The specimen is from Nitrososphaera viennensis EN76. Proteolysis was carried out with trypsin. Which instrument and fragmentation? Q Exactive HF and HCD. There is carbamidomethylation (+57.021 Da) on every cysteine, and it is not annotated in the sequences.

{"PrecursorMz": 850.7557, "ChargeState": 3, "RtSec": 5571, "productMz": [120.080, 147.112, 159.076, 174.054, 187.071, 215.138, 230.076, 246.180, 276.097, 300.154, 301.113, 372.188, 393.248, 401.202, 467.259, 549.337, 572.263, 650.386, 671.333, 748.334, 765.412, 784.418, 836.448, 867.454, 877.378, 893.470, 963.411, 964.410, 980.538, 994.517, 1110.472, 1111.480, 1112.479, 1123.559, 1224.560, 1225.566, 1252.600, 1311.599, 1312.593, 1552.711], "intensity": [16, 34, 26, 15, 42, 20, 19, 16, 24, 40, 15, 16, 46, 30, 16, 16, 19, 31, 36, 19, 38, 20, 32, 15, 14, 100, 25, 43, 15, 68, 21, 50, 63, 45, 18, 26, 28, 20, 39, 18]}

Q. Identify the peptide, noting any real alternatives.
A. DAITGGGVLTINDAEETGADTGVFVK
Confidence: 99%

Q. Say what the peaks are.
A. [(893.47, "y9"), (994.52, "y10"), (393.25, "y3"), (1123.56, "y11"), (187.07, "b2"), (300.15, "b3"), (765.41, "y7"), (671.33, "b8"), (147.11, "y1"), (836.45, "y8"), (650.39, "y6"), (401.20, "b4"), (1252.60, "y12"), (159.08, "a2"), (784.42, "b9"), (215.14, "internal IT"), (572.26, "b7"), (230.08, "internal ND"), (1552.71, "y15"), (246.18, "y2"), (549.34, "y5"), (120.08, "immonium F"), (301.11, "internal NDA"), (867.45, "b10-H2O"), (980.54, "b11-H2O")]

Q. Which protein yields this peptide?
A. Uncharacterized protein (NVIE_016740, A0A060HS03), residues 758 to 783.